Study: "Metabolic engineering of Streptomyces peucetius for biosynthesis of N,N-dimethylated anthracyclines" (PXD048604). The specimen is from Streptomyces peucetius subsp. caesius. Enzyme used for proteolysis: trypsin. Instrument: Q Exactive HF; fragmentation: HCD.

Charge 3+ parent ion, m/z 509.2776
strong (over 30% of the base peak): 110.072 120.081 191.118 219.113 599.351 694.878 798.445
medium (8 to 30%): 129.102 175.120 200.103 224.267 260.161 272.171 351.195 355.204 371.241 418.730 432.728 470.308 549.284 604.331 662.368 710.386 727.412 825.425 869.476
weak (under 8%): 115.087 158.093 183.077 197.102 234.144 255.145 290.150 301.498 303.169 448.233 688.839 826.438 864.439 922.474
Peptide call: HGRPVGPYLTC[+57.0215]LR
Estimated confidence: probable, 90%
Mods: carbamidomethylation on C11 | Molecular formula: C67H108N22O17S | Monoisotopic mass: 1524.7984 Da | Matched intensity: 30% | Bond coverage: 8 of 12 | Species: Streptomyces peucetius | Observed mass: 1524.811 Da | Residues the ladder does not order: G2-R3, V5-G6, T10-L12
Ions assigned: H immonium at 110.07, y12++ at 694.88, y4 at 549.28, y5 at 662.37, y1 at 175.12, b3 at 351.20, b6 at 604.33, y6 at 825.43, b8++ at 432.73, b8 at 864.44, y7 at 922.47, b4 at 448.23, y1-NH3 at 158.09